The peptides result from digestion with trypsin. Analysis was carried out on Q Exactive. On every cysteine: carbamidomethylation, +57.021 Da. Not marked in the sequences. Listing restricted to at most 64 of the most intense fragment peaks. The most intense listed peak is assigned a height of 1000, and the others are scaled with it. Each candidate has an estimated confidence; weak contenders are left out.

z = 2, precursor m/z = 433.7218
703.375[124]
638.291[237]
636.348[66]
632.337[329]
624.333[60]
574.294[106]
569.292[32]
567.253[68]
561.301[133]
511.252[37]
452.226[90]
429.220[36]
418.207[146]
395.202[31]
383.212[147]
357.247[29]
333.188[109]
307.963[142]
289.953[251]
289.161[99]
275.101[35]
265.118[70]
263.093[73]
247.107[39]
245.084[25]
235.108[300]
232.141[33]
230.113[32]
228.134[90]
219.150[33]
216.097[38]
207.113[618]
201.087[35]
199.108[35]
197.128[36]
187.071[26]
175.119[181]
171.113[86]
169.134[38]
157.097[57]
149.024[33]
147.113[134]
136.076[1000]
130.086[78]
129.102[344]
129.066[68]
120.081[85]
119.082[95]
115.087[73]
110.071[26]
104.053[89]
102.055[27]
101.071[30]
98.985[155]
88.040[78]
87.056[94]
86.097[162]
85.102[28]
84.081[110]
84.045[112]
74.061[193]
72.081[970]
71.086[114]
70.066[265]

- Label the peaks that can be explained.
  y1 +R = 175.119, y3 +SA = 333.188, y5 +EV = 561.301, y6 +A = 632.337, y7 +A = 703.375, b2 +YA = 235.108, a2 = 207.113, AE internal = 201.087, V immonium = 72.081, E-H2O immonium = 84.045, E immonium = 102.055, Y immonium = 136.076

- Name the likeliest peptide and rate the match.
  YAAEVSAR (prob. 98%)
Probably mixed in: AGVADNYR, 2+, precursor 433.21. Ions: b2 = 129.066, b3 = 228.134, y3 = 452.226, y4 = 567.253, y5 = 638.291